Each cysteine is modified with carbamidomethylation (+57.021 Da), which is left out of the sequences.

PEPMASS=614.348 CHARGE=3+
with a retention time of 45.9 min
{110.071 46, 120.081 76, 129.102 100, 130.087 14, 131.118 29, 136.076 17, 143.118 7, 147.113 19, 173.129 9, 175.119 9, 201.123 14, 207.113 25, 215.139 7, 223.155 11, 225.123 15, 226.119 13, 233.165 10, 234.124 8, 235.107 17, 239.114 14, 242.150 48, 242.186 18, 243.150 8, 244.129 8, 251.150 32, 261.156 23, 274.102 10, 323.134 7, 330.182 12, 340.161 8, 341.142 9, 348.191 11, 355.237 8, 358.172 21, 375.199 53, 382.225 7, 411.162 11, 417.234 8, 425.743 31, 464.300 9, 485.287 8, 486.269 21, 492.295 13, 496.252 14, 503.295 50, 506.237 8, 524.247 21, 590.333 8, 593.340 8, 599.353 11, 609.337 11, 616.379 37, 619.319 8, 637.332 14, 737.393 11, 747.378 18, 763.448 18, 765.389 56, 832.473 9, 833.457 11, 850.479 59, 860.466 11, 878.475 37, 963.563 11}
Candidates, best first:
#1 LQLHTDGILSFLKNNK, probability 0.99
Modifications: none | Formula: C83H137N23O24 | Calculated monoisotopic mass: 1840.0207 Da | Explained intensity: 83% | Bonds covered: 13 of 15 | Order not shown by the fragments: L1-Q2, D6-G7
Ion assignments: 147.113 y1, 261.156 y2, 375.199 y3, 503.295 y4, 616.379 y5, 763.448 y6, 382.225 y6++, 850.479 y7, 425.743 y7++, 963.563 y8, 242.150 b2, 355.237 b3, 492.295 b4, 593.340 b5, 765.389 b7, 878.475 b8, 129.102 y1-H2O, 130.087 y1-NH3, 244.129 y2-NH3, 358.172 y3-NH3, 485.287 y4-H2O, 486.269 y4-NH3, 599.353 y5-NH3, 832.473 y7-H2O, 833.457 y7-NH3, 417.234 y7-NH3++, 225.123 b2-NH3, 747.378 b7-H2O, 860.466 b8-H2O, 464.300 a4, 737.393 a7, 173.129 int(LS-CO), 201.123 int(LS), 207.113 int(SF-CO), 223.155 int(LH-CO), 235.107 int(SF), 239.114 int(HT), 242.186 int(LK), 251.150 int(LH), 274.102 int(TDG), 330.182 int(LSF-H2O), 348.191 int(LSF), 411.162 int(HTDG), 110.071 Imm-H, 120.081 Imm-F

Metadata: Sample conditions: run type: standard. For these spectra the fragmentation method was HCD. Sample: chemically synthesised peptides.